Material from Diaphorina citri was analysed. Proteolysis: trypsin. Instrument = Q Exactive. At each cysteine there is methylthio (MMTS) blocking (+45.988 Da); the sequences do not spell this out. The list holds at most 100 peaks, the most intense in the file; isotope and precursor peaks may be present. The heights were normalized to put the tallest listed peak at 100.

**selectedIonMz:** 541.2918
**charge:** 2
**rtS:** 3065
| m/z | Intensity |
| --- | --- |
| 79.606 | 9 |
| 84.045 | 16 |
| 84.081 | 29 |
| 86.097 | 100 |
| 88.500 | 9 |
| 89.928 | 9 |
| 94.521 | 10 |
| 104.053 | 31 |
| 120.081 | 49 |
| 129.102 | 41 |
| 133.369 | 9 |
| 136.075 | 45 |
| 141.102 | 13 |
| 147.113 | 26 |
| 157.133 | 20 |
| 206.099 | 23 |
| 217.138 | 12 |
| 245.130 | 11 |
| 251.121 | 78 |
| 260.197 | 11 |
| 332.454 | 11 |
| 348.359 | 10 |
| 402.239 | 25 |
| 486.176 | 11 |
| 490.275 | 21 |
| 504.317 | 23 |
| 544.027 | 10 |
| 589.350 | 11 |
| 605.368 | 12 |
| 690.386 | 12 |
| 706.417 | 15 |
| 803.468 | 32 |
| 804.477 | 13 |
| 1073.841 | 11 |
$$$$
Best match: MFPTTPFIK 99%
Theoretical neutral mass: 1080.5678 Da; Protein: UTP--glucose-1-phosphate uridylyltransferase (LOC103516542, A0A1S4EKA4); Observed mass: 1080.569 Da; Stretches of unproven order: M1-F2, P6-F7
Peak annotations: [(84.081, "imm(K-NH3)"), (86.097, "imm(L/I)"), (104.053, "imm(M)"), (120.081, "imm(F)"), (129.102, "y1-H2O"), (147.113, "y1"), (245.130, "int FP"), (251.121, "a2"), (260.197, "y2"), (402.239, "y7^2"), (504.317, "y4"), (605.368, "y5"), (706.417, "y6"), (803.468, "y7"), (804.477, "y7 M+1")]